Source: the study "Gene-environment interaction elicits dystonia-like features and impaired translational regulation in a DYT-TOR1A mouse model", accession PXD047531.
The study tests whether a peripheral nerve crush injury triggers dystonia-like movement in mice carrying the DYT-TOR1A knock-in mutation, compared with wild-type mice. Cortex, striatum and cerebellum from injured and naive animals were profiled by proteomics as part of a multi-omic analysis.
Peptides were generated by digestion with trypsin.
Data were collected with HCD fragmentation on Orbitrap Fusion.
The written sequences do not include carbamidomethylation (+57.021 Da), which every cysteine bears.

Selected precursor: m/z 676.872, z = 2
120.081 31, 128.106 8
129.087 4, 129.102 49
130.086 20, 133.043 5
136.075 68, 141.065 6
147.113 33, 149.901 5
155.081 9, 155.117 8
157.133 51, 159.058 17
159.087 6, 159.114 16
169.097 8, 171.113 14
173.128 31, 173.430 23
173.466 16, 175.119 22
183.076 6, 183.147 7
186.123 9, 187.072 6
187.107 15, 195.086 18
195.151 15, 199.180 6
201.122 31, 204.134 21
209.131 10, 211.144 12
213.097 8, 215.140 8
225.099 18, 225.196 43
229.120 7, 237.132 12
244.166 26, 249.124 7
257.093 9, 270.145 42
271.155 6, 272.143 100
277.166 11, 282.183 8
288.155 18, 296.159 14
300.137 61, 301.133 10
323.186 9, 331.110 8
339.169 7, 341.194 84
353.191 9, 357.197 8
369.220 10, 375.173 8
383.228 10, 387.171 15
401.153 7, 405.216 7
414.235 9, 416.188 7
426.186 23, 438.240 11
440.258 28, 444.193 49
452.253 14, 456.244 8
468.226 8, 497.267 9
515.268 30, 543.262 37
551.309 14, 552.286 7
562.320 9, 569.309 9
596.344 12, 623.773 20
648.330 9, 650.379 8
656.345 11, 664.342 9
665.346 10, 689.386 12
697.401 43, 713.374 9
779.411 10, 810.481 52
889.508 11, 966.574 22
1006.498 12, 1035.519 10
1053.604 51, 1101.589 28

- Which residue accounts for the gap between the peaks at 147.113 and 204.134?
  A residue mass of 57.021, that of glycine (G), matches the observed gap of 57.021.

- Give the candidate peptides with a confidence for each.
  (+26)-LCSGVLGTVVHGK - strong

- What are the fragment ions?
  129.102 -> y1-H2O, 130.086 -> y1-NH3, 133.043 -> imm C(cam), 147.113 -> y1, 186.123 -> y2-H2O, 187.107 -> y2-NH3, 204.134 -> y2, 272.143 -> a2, 300.137 -> b2, 341.194 -> y3, 387.171 -> b3, 426.186 -> b4-H2O, 440.258 -> y4, 444.193 -> b4, 515.268 -> a5, 543.262 -> b5, 656.345 -> b6, 697.401 -> y7, 713.374 -> b7, 810.481 -> y8, 966.574 -> y10, 1053.604 -> y11